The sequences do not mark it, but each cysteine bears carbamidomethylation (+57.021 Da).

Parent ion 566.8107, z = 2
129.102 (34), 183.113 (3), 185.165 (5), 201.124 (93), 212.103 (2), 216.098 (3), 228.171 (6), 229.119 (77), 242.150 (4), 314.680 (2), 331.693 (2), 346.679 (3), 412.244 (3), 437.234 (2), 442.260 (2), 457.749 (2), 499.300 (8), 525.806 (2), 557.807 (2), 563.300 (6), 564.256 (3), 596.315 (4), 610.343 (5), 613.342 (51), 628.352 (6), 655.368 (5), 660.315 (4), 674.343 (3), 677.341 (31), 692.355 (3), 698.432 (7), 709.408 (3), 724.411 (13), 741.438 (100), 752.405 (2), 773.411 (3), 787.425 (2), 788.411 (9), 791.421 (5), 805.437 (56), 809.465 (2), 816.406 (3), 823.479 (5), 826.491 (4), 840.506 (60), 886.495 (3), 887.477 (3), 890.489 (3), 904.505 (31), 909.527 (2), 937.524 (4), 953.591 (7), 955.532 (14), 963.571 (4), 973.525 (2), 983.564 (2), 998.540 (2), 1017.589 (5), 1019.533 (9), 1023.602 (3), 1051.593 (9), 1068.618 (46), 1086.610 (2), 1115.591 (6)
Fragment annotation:
mz,ion
563.300,y4
677.341,y5 +N
805.437,y6 +K
904.505,y7 +V
1017.589,y8 +L
229.119,b2 +DL
437.234,b7(2+)
242.150,y2-18
499.300,y4-64
613.342,y5-64
660.315,y5-17
741.438,y6-64
788.411,y6-17
840.506,y7-64
887.477,y7-17
953.591,y8-64
809.465,b7-64
937.524,b8-64
201.124,a2
557.807,p-18(2+)
Putative peptide: DLVKNRM(+15.99)QL
Conf.: 0.99
Other possibilities: none found
Formula: C47H85N15O15S
Explained intensity: 69%
Backbone bonds with an ion: 6 of 8
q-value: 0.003
Source protein: Mitochondrial 2-oxoglutarate/malate carrier protein (misc-1, P90992)
Location: 31-39
Protein's organism: Caenorhabditis elegans
Residues whose order the peaks leave open: R6-M7, Q8-L9

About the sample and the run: The specimen is from Caenorhabditis elegans. The digest was prepared with chymotrypsin.